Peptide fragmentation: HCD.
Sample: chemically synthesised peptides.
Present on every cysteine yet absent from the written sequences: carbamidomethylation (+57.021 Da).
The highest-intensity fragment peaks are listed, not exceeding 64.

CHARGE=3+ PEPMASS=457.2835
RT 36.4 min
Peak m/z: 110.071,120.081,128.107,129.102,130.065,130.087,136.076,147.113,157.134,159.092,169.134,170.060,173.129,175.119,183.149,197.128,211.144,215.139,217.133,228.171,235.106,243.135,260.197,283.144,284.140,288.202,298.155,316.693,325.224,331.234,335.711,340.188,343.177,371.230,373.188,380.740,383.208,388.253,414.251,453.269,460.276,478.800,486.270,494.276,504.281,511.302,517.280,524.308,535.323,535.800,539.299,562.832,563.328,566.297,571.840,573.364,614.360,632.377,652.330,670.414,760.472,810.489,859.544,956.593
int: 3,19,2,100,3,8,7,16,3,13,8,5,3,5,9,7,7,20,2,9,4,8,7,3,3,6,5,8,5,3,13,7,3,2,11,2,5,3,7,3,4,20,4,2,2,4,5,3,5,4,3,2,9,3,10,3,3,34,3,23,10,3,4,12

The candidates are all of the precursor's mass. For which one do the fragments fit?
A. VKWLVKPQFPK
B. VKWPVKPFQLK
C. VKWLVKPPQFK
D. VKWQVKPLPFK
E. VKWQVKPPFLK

VKWPVKPFQLK (B).

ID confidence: firm
Matched peaks:
F immonium: 120.08
y1-H2O: 129.10
y1-NH3: 130.09
y1: 147.11
W immonium: 159.09
b2-NH3: 211.14
b2: 228.17
y2: 260.20
y5^2: 316.69
internal-PVK: 325.22
y3-NH3: 371.23
internal-PFQ: 373.19
y6^2: 380.74
internal-WPV: 383.21
y3: 388.25
b3: 414.25
y8^2: 478.80
internal-PFQL: 486.27
b4-NH3: 494.28
b4: 511.30
y4: 535.32
y9-NH3^2: 563.33
y9^2: 571.84
y5: 632.38
y6: 760.47
y7: 859.54
y8: 956.59